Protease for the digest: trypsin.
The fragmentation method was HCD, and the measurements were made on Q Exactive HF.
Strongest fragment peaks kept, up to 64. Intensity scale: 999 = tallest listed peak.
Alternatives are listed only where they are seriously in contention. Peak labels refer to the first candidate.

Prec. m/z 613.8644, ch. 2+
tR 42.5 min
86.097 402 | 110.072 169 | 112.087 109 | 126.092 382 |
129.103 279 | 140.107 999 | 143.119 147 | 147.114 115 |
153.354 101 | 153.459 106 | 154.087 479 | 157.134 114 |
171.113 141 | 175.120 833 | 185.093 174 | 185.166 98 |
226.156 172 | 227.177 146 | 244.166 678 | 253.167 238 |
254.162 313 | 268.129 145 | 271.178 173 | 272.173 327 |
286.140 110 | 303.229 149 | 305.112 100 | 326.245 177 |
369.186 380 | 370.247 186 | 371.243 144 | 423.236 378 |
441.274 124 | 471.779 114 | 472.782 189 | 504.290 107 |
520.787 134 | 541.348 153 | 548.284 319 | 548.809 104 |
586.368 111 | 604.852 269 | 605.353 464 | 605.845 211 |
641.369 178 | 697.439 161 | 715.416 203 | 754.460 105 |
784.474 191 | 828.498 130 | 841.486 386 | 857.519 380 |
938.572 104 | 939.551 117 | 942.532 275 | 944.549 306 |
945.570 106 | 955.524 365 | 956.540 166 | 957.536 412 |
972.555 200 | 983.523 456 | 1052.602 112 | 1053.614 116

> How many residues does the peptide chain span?
Residues: 9.

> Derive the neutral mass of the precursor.
Neutral mass: 1225.714 Da; formula: (m/z − 1.00728) × 2.

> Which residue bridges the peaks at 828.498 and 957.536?
The distance between the peaks is 129.038, which fits the residue mass of glutamate (E), 129.043.

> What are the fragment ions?
175.120 -> y1, 586.368 -> y4, 715.416 -> y5, 828.498 -> y6, 957.536 -> y7, 641.369 -> b5, 754.460 -> b6, 938.572 -> b7, 1052.602 -> b8, 548.809 -> y8-NH3^2, 253.167 -> b2-NH3, 371.243 -> a3, 604.852 -> p-H2O^2, 605.353 -> p-NH3^2, 86.097 -> immonium L/I, 112.087 -> immonium R-NH3, 1053.614 -> b8+i

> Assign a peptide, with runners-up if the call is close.
- IREIELK[+56.0262]NR | strong

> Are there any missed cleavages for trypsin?
The missed-cleavage count is 1, with no cut after R2.

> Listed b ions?
b5, b6, b7 and b8.

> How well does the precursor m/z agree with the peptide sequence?
From the calculated m/z, 613.8644, an error of 0.0 ppm follows.